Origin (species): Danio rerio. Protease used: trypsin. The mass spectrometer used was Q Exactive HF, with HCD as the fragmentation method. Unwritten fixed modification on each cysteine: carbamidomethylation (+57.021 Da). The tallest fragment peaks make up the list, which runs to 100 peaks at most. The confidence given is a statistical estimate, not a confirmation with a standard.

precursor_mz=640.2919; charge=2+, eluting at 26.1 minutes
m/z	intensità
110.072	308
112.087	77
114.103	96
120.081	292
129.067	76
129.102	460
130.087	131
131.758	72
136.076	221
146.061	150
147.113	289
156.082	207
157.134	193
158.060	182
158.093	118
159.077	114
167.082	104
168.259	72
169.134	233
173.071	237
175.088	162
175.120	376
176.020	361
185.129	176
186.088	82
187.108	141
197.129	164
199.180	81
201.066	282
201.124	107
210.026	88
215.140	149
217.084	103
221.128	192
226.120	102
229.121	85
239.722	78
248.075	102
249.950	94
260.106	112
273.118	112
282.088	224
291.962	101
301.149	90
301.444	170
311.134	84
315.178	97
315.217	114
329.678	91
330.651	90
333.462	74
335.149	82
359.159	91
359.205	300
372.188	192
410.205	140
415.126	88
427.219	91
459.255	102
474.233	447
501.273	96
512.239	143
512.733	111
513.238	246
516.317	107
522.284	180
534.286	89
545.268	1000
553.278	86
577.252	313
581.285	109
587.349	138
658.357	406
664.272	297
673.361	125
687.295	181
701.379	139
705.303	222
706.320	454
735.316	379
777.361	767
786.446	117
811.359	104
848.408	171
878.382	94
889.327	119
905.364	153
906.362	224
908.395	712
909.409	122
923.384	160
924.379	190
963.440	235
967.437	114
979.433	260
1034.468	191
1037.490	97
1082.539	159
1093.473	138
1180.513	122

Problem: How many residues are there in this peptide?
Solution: It contains 11 residues.

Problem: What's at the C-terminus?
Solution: R (arginine).

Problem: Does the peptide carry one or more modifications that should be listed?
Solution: Modifications to report: none.

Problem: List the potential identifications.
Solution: VSNAMAEEICR, very high

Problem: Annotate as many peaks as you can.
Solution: 112.087 R-NH3 immonium, 158.093 y1-NH3, 175.120 y1, 187.108 b2, 301.149 b3, 335.149 y2, 372.188 b4, 706.320 y5, 777.361 y6, 908.395 y7, 979.433 y8, 1093.473 y9, 1180.513 y10

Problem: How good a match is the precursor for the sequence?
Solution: The theoretical m/z is 640.2921, which gives an error of -0.3 ppm.

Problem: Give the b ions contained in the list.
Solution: b2, b3 and b4.

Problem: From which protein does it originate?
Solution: Mitofusin-1b isoform X1 (mfn1b, A0AC58GPJ5), residues 410 to 420.